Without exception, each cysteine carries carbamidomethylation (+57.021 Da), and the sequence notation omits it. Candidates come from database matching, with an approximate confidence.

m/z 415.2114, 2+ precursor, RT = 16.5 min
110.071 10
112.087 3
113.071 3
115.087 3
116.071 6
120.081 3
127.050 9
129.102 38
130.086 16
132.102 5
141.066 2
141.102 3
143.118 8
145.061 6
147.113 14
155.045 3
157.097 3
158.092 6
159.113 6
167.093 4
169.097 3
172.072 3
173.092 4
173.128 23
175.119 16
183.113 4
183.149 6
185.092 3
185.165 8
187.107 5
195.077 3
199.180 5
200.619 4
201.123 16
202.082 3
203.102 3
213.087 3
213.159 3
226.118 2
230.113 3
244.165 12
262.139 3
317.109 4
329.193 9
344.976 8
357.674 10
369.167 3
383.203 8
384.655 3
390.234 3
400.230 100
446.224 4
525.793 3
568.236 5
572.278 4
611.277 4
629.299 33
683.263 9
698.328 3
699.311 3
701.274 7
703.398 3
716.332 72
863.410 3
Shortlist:
* ISGGDPAGR, probability 99%
Calculated mass: 828.4090 Da | Precursor error: -0.9 ppm | Backbone bonds with an ion: 5 of 8 | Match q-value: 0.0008 | Taxon: Bos taurus | Measured neutral mass: 828.408 Da | Order not fixed by the main ion series: G4-D5, P6-G8
Peak labels: 112.087 [imm(R-NH3)] | 127.050 [int(SG-H2O)] | 141.102 [int(PA-CO)] | 145.061 [int(SG)] | 158.092 [y1-NH3] | 169.097 [int(PA)] | 173.128 [a2] | 175.119 [y1] | 183.113 [b2-H2O] | 185.092 [int(DP-CO)] | 200.619 [y4^2] | 201.123 [b2] | 202.082 [int(SGG)] | 213.087 [int(DP)] | 226.118 [int(PAG)] | 317.109 [int(SGGD)] | 383.203 [y4-NH3] | 400.230 [y4] | 572.278 [y6] | 629.299 [y7] | 699.311 [y8-NH3] | 716.332 [y8]

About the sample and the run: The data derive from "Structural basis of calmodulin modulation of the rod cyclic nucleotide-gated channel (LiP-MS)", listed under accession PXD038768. This one is from Bos taurus. Sample details: material: rod outer segment membranes. The enzyme used for digestion was trypsin. Instrument used: Orbitrap Exploris 480. Fragmentation used: HCD.